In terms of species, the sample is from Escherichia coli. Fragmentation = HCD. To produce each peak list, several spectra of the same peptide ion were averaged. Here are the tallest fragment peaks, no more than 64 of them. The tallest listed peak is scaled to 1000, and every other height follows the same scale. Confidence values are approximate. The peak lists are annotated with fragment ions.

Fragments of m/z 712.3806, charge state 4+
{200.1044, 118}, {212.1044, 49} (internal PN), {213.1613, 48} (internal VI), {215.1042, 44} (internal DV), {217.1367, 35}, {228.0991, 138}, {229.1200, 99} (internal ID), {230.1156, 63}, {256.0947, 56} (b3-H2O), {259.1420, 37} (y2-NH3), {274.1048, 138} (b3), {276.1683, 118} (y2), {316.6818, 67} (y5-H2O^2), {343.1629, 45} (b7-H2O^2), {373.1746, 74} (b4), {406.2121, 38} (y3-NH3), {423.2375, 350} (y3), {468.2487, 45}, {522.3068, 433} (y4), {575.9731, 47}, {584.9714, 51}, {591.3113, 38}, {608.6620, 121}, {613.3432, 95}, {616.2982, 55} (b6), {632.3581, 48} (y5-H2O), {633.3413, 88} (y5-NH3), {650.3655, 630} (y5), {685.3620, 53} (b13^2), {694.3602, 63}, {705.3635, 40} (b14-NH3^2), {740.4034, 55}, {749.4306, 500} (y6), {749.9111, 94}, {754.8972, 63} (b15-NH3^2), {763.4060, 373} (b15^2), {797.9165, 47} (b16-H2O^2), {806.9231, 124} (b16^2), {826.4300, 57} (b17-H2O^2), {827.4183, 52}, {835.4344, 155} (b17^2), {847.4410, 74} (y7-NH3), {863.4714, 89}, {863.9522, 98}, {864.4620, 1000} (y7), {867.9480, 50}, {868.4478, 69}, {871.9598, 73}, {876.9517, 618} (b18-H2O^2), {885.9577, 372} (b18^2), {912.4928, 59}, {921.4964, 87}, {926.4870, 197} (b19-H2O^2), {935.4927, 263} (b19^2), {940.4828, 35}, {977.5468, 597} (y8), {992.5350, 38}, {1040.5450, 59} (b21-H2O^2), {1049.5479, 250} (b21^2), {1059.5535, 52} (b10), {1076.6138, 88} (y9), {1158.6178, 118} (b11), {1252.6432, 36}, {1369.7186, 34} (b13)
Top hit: ASDVKDSSLRVPNGVSGTVIDVQVFTR
Confidence in the match: high, 99%
Modifications: none
Monoisotopic mass: 2845.4934 Da
Bonds covered: 17 of 26